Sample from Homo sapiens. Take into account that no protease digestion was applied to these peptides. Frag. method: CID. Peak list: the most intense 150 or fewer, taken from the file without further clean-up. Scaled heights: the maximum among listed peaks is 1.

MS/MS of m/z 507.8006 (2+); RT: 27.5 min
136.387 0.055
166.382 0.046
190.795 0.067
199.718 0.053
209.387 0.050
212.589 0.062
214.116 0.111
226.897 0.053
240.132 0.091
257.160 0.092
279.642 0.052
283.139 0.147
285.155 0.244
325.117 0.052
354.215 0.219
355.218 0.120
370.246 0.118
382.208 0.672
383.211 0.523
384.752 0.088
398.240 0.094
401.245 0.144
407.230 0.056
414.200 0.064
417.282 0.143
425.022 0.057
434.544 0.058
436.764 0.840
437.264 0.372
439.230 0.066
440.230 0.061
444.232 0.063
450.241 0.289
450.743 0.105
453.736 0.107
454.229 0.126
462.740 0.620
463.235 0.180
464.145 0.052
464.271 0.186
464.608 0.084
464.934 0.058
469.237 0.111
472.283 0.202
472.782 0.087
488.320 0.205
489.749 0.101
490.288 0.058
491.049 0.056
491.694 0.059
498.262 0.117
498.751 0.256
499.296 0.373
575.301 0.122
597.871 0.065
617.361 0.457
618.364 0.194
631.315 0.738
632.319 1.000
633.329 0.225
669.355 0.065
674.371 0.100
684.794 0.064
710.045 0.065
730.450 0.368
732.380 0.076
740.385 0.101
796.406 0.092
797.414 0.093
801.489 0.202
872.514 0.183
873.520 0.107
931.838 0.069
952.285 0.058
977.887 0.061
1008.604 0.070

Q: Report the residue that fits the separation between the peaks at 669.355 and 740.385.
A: Difference 71.030, in line with alanine (A) (residue mass 71.037).

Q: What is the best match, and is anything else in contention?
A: AAAAIEAAAKK (0.99)

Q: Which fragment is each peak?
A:
417.282	y4
488.320	y5
617.361	y6
730.450	y7
801.489	y8
401.245	y8(2+)
872.514	y9
436.764	y9(2+)
472.283	y10(2+)
214.116	b3
285.155	b4
398.240	b5
669.355	b8
740.385	b9
257.160	a4
370.246	a5
437.264	y9(2+)+i
472.782	y10(2+)+i
618.364	y6+i
873.520	y9+i